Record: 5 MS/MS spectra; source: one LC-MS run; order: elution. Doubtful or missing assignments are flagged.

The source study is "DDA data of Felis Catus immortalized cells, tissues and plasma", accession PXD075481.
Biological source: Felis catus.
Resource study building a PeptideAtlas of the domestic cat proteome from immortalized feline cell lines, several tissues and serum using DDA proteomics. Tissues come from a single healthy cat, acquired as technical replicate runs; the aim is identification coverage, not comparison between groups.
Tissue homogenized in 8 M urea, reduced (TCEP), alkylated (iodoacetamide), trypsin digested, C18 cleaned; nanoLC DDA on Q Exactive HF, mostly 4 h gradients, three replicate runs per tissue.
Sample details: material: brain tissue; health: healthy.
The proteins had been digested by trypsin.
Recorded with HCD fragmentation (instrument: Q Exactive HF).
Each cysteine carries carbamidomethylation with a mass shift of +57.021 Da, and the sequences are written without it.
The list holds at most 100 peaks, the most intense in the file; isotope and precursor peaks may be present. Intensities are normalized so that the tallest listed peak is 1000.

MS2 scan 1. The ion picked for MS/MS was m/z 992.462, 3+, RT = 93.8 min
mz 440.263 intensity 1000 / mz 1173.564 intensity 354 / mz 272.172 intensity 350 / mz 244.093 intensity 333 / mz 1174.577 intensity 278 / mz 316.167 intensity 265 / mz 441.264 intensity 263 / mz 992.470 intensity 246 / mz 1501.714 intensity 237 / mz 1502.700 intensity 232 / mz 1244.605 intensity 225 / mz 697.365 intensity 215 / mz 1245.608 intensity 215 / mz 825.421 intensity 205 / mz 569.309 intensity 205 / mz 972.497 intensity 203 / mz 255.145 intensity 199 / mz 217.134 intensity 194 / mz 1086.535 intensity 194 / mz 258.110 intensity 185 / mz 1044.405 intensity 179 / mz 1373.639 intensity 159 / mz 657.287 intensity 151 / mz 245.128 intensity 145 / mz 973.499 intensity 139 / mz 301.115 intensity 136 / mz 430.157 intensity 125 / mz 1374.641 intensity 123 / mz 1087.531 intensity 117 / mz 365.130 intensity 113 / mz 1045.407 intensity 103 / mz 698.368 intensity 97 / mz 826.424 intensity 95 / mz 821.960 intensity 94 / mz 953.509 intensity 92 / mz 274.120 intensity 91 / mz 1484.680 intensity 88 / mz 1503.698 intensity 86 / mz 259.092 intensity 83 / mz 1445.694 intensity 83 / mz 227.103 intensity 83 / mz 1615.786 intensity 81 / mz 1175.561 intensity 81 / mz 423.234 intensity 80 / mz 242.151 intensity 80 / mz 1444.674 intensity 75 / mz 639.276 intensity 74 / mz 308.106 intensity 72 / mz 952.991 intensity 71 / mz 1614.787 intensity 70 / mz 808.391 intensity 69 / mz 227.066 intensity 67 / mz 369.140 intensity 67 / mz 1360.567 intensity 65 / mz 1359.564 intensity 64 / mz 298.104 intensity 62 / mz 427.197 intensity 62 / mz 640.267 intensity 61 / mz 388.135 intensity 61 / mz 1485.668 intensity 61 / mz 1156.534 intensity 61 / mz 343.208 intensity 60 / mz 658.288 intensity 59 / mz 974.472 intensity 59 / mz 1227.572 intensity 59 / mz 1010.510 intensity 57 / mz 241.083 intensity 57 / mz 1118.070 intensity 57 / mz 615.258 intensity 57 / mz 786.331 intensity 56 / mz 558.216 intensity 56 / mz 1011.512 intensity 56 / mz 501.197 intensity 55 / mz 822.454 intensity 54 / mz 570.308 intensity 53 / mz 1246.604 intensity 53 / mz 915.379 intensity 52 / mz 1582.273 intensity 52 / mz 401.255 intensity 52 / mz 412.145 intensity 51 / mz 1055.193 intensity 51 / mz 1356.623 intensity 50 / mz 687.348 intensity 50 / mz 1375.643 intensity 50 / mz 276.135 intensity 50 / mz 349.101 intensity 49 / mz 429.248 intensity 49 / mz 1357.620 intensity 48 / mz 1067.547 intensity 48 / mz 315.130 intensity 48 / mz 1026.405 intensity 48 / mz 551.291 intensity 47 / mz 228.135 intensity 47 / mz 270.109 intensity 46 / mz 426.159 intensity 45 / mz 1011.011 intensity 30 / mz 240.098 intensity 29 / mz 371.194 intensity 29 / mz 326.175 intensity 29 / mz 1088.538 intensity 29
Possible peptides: {"DQGEAGVEEEPFALGAEASNFQQEPAPR picked at isotope +2": "confident"}
Measured neutral mass: 2974.364 Da (M+2 peak)
Residues whose order the peaks leave open: D1-Q2, P11-A13, P27-R28
Fragment ions: 217.13 = int(PF-CO), 227.07 = b2-NH3, 227.10 = int(EP), 228.14 = int(AGV), 240.10 = int(QE-H2O), 241.08 = int(EE-H2O), 242.15 = int(ALG), 244.09 = b2, 245.13 = int(PF), 255.15 = y2-NH3, 258.11 = int(QE), 259.09 = int(EE), 272.17 = y2, 276.14 = int(FQ), 301.12 = b3, 315.13 = int(QGE), 316.17 = int(PFA), 343.21 = y3, 371.19 = int(LGAE), 388.14 = int(EEE), 412.15 = b4-H2O, 423.23 = y4-NH3, 429.25 = int(PFAL), 430.16 = b4, 440.26 = y4, 441.26 = y4 isotope, 501.20 = b5, 551.29 = y5-H2O, 558.22 = b6, 569.31 = y5, 570.31 = y5 isotope, 639.28 = b7-H2O, 640.27 = b7-NH3, 657.29 = b7, 658.29 = b7 isotope, 697.37 = y6, 698.37 = y6 isotope, 786.33 = b8, 808.39 = y7-NH3, 825.42 = y7, 826.42 = y7 isotope, 915.38 = b9, 972.50 = y8, 973.50 = y8 isotope, 1026.41 = b10-H2O, 1044.41 = b10, 1045.41 = b10 isotope, 1086.54 = y9, 1087.53 = y9 isotope, 1088.54 = y9 2nd isotope, 1156.53 = y10-NH3, 1173.56 = y10, 1174.58 = y10 isotope, 1227.57 = y11-NH3, 1244.61 = y11, 1245.61 = y11 isotope, 1246.60 = y11 2nd isotope, 1356.62 = y12-NH3, 1357.62 = y12-NH3 isotope, 1359.56 = b13, 1360.57 = b13 isotope, 1373.64 = y12, 1374.64 = y12 isotope, 1375.64 = y12 2nd isotope, 1444.67 = y13, 1484.68 = y14-NH3, 1501.71 = y14, 1614.79 = y15, 1615.79 = y15 isotope

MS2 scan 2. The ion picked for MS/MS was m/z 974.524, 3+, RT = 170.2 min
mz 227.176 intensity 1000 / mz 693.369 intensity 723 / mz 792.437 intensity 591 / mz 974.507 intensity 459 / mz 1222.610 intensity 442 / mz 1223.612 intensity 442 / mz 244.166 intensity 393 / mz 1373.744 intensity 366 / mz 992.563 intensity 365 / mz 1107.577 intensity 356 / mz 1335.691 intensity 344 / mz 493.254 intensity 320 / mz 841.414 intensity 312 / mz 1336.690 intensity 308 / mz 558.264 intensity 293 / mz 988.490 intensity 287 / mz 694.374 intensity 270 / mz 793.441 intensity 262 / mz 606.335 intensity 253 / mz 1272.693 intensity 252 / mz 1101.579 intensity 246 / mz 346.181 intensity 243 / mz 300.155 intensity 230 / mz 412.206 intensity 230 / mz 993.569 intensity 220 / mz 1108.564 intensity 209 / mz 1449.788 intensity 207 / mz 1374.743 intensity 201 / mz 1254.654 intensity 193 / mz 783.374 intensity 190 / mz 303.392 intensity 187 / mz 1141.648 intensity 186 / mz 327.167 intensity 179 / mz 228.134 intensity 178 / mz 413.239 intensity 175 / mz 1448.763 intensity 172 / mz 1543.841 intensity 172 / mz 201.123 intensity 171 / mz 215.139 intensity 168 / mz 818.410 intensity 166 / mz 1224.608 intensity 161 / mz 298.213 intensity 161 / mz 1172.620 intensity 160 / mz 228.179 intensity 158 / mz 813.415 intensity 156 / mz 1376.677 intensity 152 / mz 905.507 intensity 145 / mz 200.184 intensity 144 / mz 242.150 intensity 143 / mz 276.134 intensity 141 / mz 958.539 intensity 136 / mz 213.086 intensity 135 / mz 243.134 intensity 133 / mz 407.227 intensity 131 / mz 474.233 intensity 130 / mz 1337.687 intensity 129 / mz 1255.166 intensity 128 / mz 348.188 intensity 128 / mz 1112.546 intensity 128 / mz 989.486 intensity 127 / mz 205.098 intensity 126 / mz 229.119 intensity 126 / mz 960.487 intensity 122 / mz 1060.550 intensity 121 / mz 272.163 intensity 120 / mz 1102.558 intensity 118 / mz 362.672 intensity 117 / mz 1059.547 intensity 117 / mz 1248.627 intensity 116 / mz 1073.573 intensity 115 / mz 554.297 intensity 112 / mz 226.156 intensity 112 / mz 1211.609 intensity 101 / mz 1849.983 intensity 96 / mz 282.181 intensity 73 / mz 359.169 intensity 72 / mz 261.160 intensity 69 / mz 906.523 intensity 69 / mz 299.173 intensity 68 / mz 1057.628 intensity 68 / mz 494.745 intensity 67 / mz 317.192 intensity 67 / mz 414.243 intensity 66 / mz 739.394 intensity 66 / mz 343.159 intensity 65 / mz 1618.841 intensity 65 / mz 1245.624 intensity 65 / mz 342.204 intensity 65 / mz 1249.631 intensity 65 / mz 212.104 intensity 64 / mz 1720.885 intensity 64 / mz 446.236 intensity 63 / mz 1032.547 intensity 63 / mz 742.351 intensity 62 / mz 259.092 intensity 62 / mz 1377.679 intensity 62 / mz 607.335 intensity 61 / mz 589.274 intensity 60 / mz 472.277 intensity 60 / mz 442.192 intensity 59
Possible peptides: {"LLADPTGAFGKETGLLLDDSLVSLFGNR picked at isotope +2": "confident"}
Measured neutral mass: 2920.550 Da (M+2 peak)
Residues whose order the peaks leave open: P5-A8, F9-L15, G26-R28
Fragment ions: 227.18 = b2, 228.18 = b2 isotope, 272.16 = int(TGL), 276.13 = int(GAF), 298.21 = b3, 300.16 = int(LAD), 327.17 = int(PTGA), 342.20 = int(LLD), 346.18 = y3, 413.24 = b4, 414.24 = b4 isotope, 474.23 = int(PTGAF), 493.25 = y4, 554.30 = y10++, 606.34 = y5, 607.34 = y5 isotope, 693.37 = y6, 694.37 = y6 isotope, 739.39 = b8, 792.44 = y7, 793.44 = y7 isotope, 905.51 = y8, 992.56 = y9, 993.57 = y9 isotope, 1107.58 = y10, 1222.61 = y11, 1223.61 = y11 isotope, 1224.61 = y11 2nd isotope, 1245.62 = y24-NH3++, 1335.69 = y12, 1336.69 = y12 isotope, 1337.69 = y12 2nd isotope, 1448.76 = y13, 1543.84 = y14-H2O

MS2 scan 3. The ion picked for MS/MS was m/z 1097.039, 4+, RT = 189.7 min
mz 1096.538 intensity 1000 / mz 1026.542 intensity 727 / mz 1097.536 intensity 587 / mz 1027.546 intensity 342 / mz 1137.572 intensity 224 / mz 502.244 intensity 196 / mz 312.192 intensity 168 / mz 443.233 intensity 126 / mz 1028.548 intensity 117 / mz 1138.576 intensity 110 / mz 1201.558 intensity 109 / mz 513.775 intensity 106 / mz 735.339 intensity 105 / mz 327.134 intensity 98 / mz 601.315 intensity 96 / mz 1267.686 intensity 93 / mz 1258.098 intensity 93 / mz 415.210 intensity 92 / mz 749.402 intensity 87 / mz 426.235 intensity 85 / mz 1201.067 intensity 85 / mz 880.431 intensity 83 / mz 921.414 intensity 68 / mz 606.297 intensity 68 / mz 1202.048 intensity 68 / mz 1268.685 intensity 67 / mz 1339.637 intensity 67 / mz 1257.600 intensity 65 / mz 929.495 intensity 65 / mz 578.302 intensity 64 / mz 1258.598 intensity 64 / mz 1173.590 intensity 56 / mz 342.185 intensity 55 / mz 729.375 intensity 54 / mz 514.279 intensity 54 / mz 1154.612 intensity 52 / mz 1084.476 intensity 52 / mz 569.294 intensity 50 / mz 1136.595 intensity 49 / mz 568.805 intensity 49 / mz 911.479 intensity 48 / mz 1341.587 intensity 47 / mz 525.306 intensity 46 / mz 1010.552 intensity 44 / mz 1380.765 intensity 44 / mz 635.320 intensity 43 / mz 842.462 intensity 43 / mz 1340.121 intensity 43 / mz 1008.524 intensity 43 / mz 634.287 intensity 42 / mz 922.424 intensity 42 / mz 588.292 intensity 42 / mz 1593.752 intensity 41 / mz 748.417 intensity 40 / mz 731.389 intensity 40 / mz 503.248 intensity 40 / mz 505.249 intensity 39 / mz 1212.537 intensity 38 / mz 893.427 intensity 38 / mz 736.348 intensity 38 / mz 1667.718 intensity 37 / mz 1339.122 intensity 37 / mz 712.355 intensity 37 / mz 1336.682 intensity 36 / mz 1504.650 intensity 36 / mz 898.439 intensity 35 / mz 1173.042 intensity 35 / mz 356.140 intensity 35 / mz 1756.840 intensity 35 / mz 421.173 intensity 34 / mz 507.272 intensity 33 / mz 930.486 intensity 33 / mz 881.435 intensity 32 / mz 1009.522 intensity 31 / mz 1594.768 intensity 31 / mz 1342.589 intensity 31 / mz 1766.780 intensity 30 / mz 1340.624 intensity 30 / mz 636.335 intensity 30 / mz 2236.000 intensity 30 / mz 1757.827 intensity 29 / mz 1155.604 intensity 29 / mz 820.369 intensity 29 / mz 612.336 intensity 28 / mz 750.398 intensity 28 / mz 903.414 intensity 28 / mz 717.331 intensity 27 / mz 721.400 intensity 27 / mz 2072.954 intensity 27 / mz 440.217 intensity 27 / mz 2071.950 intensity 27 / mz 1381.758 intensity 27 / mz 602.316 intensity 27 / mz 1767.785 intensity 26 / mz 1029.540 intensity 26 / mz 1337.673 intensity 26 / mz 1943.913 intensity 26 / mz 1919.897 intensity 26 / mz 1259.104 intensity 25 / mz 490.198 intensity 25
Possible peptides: {"TPLMYEWYQEYYVGAAHGLAGIYYYLLQPSLQVSHMK picked at isotope +2": "confident"}
Measured neutral mass: 4384.127 Da (M+2 peak)
Residues whose order the peaks leave open: T1-L3, G14-G21, H35-K37
Fragment ions: 312.19 = b3, 327.13 = int(YY), 342.19 = int(PLM), 356.14 = int(SHM), 415.21 = y3, 421.17 = int(YQE), 426.24 = int(LQPS), 440.22 = int(IYY), 443.23 = b4, 490.20 = int(YYY), 502.24 = y4, 503.25 = y4 isotope, 505.25 = int(PLMY), 513.78 = y9++, 514.28 = y9++ isotope, 525.31 = int(PSLQV), 568.81 = y10-H2O++, 569.29 = y10-NH3++, 578.30 = a5, 588.29 = b5-H2O, 601.32 = y5, 602.32 = y5 isotope, 606.30 = b5, 612.34 = int(PSLQVS), 712.36 = y6-NH3, 717.33 = b6-H2O, 729.38 = y6, 735.34 = b6, 736.35 = b6 isotope, 820.37 = int(PLMYEW), 842.46 = y7, 893.43 = a7, 903.41 = b7-H2O, 911.48 = y8-H2O, 921.41 = b7, 922.42 = b7 isotope, 929.50 = y8, 1008.52 = y9-H2O, 1009.52 = y9-H2O isotope, 1026.54 = y9, 1027.55 = y9 isotope, 1028.55 = y9 2nd isotope, 1084.48 = b8, 1096.54 = p++++, 1136.60 = y10-H2O, 1137.57 = y10-NH3, 1138.58 = y10-NH3 isotope, 1154.61 = y10, 1201.07 = b21++, 1201.56 = b21++ isotope, 1212.54 = b9, 1257.60 = b22++, 1258.10 = b22++ isotope, 1258.60 = b22++ 2nd isotope, 1259.10 = b22++ 3rd isotope, 1267.69 = y11, 1268.69 = y11 isotope, 1339.12 = b23++, 1341.59 = b10, 1342.59 = b10 isotope, 1380.77 = y12, 1381.76 = y12 isotope, 1504.65 = b11, 1667.72 = b12, 1766.78 = b13, 1767.79 = b13 isotope

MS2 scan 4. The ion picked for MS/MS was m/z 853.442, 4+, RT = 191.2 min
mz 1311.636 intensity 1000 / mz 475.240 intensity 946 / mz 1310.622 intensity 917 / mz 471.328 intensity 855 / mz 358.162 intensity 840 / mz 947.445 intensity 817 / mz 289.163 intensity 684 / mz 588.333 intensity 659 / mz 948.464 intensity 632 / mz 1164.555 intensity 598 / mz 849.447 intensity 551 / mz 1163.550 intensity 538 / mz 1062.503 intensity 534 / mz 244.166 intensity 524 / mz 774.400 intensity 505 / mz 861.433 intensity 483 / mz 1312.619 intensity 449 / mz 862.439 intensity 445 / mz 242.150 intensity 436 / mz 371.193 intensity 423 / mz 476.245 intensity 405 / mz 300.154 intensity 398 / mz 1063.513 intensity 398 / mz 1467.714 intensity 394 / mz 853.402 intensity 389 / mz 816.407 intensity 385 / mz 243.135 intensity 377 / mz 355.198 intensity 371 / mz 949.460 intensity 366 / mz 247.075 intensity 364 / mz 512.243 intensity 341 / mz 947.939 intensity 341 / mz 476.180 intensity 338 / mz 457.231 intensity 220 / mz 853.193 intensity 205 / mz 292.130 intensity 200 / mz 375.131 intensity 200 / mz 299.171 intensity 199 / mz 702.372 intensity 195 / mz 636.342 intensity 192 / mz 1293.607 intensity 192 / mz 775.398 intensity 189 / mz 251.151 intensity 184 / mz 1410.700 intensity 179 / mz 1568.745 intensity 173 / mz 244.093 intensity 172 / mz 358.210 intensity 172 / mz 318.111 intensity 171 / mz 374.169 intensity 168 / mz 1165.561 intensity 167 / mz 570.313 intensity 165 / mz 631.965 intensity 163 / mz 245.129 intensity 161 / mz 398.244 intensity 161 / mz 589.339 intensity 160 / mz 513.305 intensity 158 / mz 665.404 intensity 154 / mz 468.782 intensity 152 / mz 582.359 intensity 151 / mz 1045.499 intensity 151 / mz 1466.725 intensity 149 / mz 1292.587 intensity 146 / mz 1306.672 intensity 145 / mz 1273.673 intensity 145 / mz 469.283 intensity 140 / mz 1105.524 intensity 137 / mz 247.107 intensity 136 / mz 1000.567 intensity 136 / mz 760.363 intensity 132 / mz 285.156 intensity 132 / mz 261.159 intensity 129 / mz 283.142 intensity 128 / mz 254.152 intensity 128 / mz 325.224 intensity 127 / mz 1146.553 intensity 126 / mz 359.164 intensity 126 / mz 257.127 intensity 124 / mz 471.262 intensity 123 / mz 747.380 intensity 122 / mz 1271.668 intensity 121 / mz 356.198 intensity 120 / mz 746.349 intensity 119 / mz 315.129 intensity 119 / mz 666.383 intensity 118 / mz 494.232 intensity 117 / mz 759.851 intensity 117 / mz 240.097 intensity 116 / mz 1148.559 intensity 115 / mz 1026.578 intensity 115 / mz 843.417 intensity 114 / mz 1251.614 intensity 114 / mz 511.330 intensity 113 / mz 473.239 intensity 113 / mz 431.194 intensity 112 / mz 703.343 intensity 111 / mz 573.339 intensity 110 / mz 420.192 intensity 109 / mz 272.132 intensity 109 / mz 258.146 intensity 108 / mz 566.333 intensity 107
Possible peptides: {"VIINAATLTGAMDIALGSGATGVFTNSSWLWNR picked at isotope +3": "fairly confident"}
Measured neutral mass: 3409.739 Da (M+3 peak)
Residues whose order the peaks leave open: V1-A5, T7-D13, I14-T21, G22-V23, N32-R33
Fragment ions: 242.15 = int(ALG), 258.15 = int(LGS), 272.13 = y2-NH3, 289.16 = y2, 299.17 = int(INA), 300.15 = int(DIA), 318.11 = int(AMD), 375.13 = int(GAMD), 431.19 = int(AMDI), 457.23 = y3-H2O, 475.24 = y3, 476.25 = y3 isotope, 511.33 = b5, 570.31 = y4-H2O, 582.36 = b6, 588.33 = y4, 589.34 = y4 isotope, 665.40 = b7-H2O, 666.38 = b7-NH3, 774.40 = y5, 775.40 = y5 isotope, 843.42 = y6-H2O, 861.43 = y6, 862.44 = y6 isotope, 948.46 = y7, 949.46 = y7 isotope, 1045.50 = y8-NH3, 1062.50 = y8, 1063.51 = y8 isotope, 1146.55 = y9-NH3, 1163.55 = y9, 1164.56 = y9 isotope, 1165.56 = y9 2nd isotope, 1271.67 = b13, 1292.59 = y10-H2O, 1293.61 = y10-NH3, 1310.62 = y10, 1311.64 = y10 isotope, 1466.73 = y12

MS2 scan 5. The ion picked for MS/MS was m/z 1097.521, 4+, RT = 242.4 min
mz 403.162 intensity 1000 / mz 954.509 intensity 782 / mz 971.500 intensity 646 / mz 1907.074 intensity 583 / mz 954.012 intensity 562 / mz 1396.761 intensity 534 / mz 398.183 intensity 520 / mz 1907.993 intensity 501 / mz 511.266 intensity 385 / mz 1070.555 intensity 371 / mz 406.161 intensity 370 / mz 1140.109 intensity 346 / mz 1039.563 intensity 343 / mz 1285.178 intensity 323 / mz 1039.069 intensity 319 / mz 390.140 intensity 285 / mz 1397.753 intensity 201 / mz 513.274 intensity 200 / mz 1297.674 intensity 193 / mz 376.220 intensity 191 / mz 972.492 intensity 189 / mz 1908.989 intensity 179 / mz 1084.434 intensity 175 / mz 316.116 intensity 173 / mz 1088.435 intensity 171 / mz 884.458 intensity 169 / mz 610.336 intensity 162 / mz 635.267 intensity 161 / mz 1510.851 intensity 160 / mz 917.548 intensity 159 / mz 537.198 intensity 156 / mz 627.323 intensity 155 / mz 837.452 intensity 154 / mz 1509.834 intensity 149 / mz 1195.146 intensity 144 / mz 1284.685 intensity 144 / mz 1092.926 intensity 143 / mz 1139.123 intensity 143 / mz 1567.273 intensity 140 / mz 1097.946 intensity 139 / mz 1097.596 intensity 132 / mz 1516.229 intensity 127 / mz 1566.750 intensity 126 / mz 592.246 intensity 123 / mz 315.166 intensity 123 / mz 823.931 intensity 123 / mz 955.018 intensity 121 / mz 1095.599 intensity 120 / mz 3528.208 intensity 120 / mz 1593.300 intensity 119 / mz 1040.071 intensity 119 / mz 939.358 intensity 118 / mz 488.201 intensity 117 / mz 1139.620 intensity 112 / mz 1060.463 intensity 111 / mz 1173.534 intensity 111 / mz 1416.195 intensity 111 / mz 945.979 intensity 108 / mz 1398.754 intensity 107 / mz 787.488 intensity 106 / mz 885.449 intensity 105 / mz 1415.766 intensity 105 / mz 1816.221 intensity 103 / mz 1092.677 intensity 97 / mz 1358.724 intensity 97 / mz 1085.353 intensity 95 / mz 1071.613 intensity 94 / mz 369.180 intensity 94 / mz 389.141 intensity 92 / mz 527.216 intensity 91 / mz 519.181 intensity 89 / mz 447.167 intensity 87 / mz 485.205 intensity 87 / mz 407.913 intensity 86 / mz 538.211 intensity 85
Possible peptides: {"SWEMFEEMIATAEDFYQSLGIPYHIVNIVSGSLNHAASK picked at isotope +2": "leaning", "SWEMFEEMIATAEDFYQ(deam)SLGIPYHIVNIVSGSLNHAASK picked at isotope +1": "doubtful"}
Measured neutral mass: 4386.055 Da (M+2 peak)
Fragment ions for the first candidate: 315.17 = int(SLN), 316.12 = int(AED), 376.22 = y4, 398.18 = int(PYH), 403.16 = b3, 406.16 = int(FEE), 447.17 = int(WEM), 511.27 = int(IPYH), 513.27 = y5, 610.34 = int(PYHIV), 627.32 = y6, 884.46 = y9, 939.36 = b7, 954.01 = y18++, 954.51 = y18++ isotope, 955.02 = y18++ 2nd isotope, 971.50 = y10, 1039.07 = y20++, 1039.56 = y20++ isotope, 1040.07 = y20++ 2nd isotope, 1070.56 = y11, 1095.60 = y21++, 1139.12 = y22++, 1139.62 = y22++ isotope, 1284.69 = y24++, 1285.18 = y24++ isotope, 1297.67 = y13, 1396.76 = y14, 1397.75 = y14 isotope, 1398.75 = y14 2nd isotope, 1509.83 = y15, 1593.30 = y30-NH3++